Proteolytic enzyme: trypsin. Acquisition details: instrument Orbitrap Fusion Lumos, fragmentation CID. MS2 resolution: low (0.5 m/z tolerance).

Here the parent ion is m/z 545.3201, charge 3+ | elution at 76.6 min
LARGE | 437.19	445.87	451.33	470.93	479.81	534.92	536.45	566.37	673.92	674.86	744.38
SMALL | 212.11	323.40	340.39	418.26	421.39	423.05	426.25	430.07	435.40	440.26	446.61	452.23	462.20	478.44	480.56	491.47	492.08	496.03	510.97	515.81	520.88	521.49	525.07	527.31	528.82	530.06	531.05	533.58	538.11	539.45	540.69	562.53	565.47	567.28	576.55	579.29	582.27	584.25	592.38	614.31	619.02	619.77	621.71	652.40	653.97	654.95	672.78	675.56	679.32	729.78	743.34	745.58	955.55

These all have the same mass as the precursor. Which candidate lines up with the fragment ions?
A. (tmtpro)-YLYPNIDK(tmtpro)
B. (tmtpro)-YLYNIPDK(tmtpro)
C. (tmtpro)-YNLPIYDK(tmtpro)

A

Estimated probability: 0.99
Annotated peaks: 440.26 -> a_1+; 445.87 -> y_5++; 451.33 -> y_1+; 452.23 -> y_1+ 13C; 478.44 -> b_5++; 527.31 -> y_6++; 534.92 -> b_6++; 539.45 -> precursor-H2O+++; 566.37 -> y_2+; 567.28 -> y_2+ 13C; 592.38 -> b_7++; 679.32 -> y_3+; 744.38 -> b_3+; 745.58 -> b_3+ 13C; 955.55 -> b_5+